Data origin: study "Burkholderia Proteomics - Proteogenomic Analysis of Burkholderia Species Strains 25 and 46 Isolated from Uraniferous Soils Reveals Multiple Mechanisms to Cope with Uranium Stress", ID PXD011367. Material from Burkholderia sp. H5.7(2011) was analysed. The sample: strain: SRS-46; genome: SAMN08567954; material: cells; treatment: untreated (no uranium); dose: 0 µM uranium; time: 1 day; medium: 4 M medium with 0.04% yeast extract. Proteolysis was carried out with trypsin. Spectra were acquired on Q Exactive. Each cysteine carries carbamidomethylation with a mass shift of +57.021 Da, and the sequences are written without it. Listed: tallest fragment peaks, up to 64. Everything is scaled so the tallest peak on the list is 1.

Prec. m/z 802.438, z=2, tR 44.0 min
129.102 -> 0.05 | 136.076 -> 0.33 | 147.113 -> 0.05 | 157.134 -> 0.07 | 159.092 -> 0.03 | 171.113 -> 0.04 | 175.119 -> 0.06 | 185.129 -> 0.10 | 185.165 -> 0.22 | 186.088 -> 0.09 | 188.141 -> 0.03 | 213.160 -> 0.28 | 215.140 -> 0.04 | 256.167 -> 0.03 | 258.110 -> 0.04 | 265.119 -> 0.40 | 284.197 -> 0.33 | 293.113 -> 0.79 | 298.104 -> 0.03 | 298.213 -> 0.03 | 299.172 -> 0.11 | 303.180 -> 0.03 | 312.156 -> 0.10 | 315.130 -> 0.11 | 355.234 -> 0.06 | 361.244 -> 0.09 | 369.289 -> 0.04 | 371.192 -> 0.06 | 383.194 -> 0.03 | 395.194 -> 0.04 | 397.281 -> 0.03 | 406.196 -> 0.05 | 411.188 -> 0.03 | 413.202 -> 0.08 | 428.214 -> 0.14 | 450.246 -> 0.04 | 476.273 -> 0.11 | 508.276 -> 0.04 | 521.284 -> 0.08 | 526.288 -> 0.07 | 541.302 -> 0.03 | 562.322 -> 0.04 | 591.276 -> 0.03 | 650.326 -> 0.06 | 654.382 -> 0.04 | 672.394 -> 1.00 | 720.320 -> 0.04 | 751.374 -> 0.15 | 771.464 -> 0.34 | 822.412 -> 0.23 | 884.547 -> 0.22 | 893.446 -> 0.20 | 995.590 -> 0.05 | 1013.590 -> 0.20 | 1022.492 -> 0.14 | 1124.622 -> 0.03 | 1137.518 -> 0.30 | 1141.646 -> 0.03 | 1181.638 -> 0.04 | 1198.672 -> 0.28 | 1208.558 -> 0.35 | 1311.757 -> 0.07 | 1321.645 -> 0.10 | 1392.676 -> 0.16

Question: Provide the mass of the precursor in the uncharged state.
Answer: Multiplying (m/z − 1.00728) by 2 gives a neutral mass of 1602.861 Da.

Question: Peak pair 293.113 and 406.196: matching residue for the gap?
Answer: Gap of 113.083 observed, consistent with residue mass 113.084 for leucine or isoleucine (L/I).

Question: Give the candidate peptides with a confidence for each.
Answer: YEIGQEIVPVDTLK, secure, 99%

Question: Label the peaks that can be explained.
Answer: 147.113 [y1] | 361.244 [y3] | 476.273 [y4] | 672.394 [y6] | 771.464 [y7] | 884.547 [y8] | 1013.590 [y9] | 1141.646 [y10] | 1198.672 [y11] | 1311.757 [y12] | 293.113 [b2] | 406.196 [b3] | 591.276 [b5] | 720.320 [b6] | 129.102 [y1-H2O] | 654.382 [y6-H2O] | 1124.622 [y10-NH3] | 562.322 [y10-H2O++] | 1181.638 [y11-NH3] | 265.119 [a2] | 171.113 [IG internal] | 185.165 [IV-CO internal] | 186.088 [GQ internal] | 213.160 [IV internal] | 215.140 [TL internal] | 258.110 [QE internal] | 299.172 [IGQ internal] | 312.156 [PVD internal] | 315.130 [GQE internal] | 371.192 [QEI internal] | 413.202 [PVDT internal] | 428.214 [EIGQ internal] | 526.288 [PVDTL internal] | 136.076 [Imm-Y]

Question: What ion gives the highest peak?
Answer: m/z 672.394 corresponds to y6, i.e. the last 6 residues (PVDTLK), charge 1+.

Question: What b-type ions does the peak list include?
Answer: b2, b3, b5 and b6.

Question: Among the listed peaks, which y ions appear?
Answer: y1, y3, y4, y6, y7, y8, y9, y10, y11 and y12.

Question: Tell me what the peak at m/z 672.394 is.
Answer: Ion: y6. m/z: 672.394. Corresponds to the last 6 residues (PVDTLK), charge 1+.